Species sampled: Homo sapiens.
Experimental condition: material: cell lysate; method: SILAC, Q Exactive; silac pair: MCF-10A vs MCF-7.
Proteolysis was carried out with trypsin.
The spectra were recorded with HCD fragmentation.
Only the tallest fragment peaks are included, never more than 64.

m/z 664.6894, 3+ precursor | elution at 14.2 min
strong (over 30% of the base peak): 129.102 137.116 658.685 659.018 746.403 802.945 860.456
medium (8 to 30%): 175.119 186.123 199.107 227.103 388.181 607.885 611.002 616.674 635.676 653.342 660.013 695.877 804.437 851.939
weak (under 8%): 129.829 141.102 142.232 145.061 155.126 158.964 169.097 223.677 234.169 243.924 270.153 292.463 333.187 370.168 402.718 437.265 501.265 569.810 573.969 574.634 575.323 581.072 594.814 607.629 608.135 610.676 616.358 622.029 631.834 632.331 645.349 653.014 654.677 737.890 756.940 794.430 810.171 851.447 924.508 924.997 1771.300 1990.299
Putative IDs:
1. SGKDLTKRSSQTQNKASR 0.99
Chemical formula: C79H142N30O30 | Precursor error: -2.2 ppm | Cleavages seen: 12 of 17 | Neutral mass: 1991.046 Da | Order taken from the database: R8-Q11, N14-K15, A16-S17
Peak identities:
- b(2), 145.061
- y(1), 175.119
- internal-GK, 186.123
- y(3), 333.187
- b(4)-H2O, 370.168
- b(4), 388.181
- y(7)^2+, 402.718
- b(5), 501.265
- y(15)^3+, 573.969
- y(5), 575.323
- b(11)^2+, 594.814
- y(16)^3+, 616.674
- y(11)^2+, 631.834
- y(11)^2+ isotope, 632.331
- y(17)^3+, 635.676
- b(12)^2+, 645.349
- precursor-H2O^3+, 658.685
- precursor-NH3^3+, 659.018
- y(12)^2+, 695.877
- y(13)-NH3^2+, 737.890
- y(13)^2+, 746.403
- y(14)-NH3^2+, 794.430
- y(14)^2+, 802.945
- y(7), 804.437
- y(15)-H2O^2+, 851.447
- y(15)-NH3^2+, 851.939
- y(15)^2+, 860.456
- y(16)^2+, 924.508